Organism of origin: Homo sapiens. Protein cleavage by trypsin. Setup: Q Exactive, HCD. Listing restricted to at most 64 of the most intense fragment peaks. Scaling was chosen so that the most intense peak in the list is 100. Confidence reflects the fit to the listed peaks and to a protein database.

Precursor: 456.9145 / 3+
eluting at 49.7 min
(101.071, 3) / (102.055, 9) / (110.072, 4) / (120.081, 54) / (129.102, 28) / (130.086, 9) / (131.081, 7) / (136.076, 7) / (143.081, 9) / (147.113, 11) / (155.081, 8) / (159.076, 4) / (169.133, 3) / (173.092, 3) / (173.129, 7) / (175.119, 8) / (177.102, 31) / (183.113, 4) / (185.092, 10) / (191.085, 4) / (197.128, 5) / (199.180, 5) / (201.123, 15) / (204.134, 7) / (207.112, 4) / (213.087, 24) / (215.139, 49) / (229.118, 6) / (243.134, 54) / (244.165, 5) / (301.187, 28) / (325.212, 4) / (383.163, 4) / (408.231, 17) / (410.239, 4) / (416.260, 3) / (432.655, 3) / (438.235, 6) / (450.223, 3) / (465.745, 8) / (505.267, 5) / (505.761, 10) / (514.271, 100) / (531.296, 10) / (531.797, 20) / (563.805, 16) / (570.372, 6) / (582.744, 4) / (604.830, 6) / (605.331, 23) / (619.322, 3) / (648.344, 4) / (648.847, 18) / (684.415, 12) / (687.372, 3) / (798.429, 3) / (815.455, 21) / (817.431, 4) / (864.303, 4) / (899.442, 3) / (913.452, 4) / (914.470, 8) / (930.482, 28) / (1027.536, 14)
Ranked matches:
* LEVPDMNIRGPK (confidence 99%)
Modified residues: none
Molecular formula: C59H101N17O18S
Mass error: -1.1 ppm
Share of listed intensity explained: 64%
Backbone bonds with an ion: 9 of 11
Source protein: Neuroblast differentiation-associated protein AHNAK (AHNAK, Q09666)
Residues: 2482-2493
Peak annotations:
(101.071, 3) (none) / (102.055, 9) (immonium E) / (110.072, 4) (none) / (120.081, 54) (none) / (129.102, 28) (y1-H2O) / (130.086, 9) (y1-NH3) / (131.081, 7) (none) / (136.076, 7) (none) / (143.081, 9) (none) / (147.113, 11) (y1) / (155.081, 8) (internal-GP) / (159.076, 4) (none) / (169.133, 3) (internal-VP-CO) / (173.092, 3) (none) / (173.129, 7) (none) / (175.119, 8) (none) / (177.102, 31) (none) / (183.113, 4) (none) / (185.092, 10) (internal-PD-CO) / (191.085, 4) (none) / (197.128, 5) (internal-VP) / (199.180, 5) (none) / (201.123, 15) (internal-EV-CO) / (204.134, 7) (none) / (207.112, 4) (none) / (213.087, 24) (internal-PD) / (215.139, 49) (a2) / (229.118, 6) (internal-EV) / (243.134, 54) (b2) / (244.165, 5) (y2) / (301.187, 28) (y3) / (325.212, 4) (none) / (383.163, 4) (none) / (408.231, 17) (y7 2+) / (410.239, 4) (none) / (416.260, 3) (none) / (432.655, 3) (none) / (438.235, 6) (none) / (450.223, 3) (none) / (465.745, 8) (y8 2+) / (505.267, 5) (y9-H2O 2+) / (505.761, 10) (y9-NH3 2+) / (514.271, 100) (y9 2+) / (531.296, 10) (none) / (531.797, 20) (none) / (563.805, 16) (y10 2+) / (570.372, 6) (y5) / (582.744, 4) (none) / (604.830, 6) (none) / (605.331, 23) (none) / (619.322, 3) (y11-H2O 2+) / (648.344, 4) (none) / (648.847, 18) (none) / (684.415, 12) (y6) / (687.372, 3) (none) / (798.429, 3) (y7-NH3) / (815.455, 21) (y7) / (817.431, 4) (none) / (864.303, 4) (none) / (899.442, 3) (none) / (913.452, 4) (y8-NH3) / (914.470, 8) (none) / (930.482, 28) (y8) / (1027.536, 14) (y9)